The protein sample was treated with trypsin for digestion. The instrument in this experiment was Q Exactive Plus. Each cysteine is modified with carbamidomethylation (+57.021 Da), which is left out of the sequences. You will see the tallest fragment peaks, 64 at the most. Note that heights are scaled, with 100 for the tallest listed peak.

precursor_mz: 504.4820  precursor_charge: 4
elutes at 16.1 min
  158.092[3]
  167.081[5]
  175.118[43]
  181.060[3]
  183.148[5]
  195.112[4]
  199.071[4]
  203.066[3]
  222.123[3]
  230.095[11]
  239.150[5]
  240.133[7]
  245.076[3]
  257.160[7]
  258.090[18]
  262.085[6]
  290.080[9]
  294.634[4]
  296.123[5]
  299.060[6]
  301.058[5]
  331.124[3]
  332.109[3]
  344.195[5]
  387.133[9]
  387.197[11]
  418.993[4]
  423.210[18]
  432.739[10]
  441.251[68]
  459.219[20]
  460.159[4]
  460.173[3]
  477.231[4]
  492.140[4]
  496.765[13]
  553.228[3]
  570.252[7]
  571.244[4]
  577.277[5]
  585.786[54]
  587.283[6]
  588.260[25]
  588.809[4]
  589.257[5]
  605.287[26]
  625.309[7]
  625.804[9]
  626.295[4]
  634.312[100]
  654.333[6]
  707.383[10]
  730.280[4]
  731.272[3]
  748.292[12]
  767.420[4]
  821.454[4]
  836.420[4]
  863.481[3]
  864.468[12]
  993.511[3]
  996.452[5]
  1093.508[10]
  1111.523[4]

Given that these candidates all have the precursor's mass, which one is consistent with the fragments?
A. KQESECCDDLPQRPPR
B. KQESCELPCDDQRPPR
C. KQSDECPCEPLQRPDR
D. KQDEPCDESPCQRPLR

Option C: KQSDECPCEPLQRPDR. b and y ions matched in the spectrum: 2 for A, 2 for B, 12 for C and 2 for D.

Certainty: 0.99
Fragment matches: y(10)²⁺ (634.312); y(7)²⁺ (441.251); y(9)²⁺ (585.786); y(1) (175.118); b(5) (588.260); b(4) (459.219); CP internal (258.090); y(10)³⁺ (423.210); y(8)-H2O²⁺ (496.765); y(7)-NH3 (864.468); b(6) (748.292); CP-CO internal (230.095); y(3) (387.197); y(7)-NH3²⁺ (432.739); PLQRPD internal (707.383); ECP internal (387.133); y(10)-NH3²⁺ (625.804); EC internal (290.080); b(2) (257.160); y(10)-H2O²⁺ (625.309); b(2)-NH3 (240.133); b(5)-H2O (570.252); y(5)-NH3 (654.333); EC-CO internal (262.085); y(9)-NH3²⁺ (577.277); b(2)-H2O (239.150); b(3) (344.195); y(6)-NH3 (767.420); b(6)-H2O (730.280); b(5)²⁺ (294.634); SDEC internal (492.140); y(1)-NH3 (158.092); y(8)-NH3 (993.511); y(7)-H2O (863.481); QSD internal (331.124); SDE internal (332.109); SD internal (203.066); DE internal (245.076)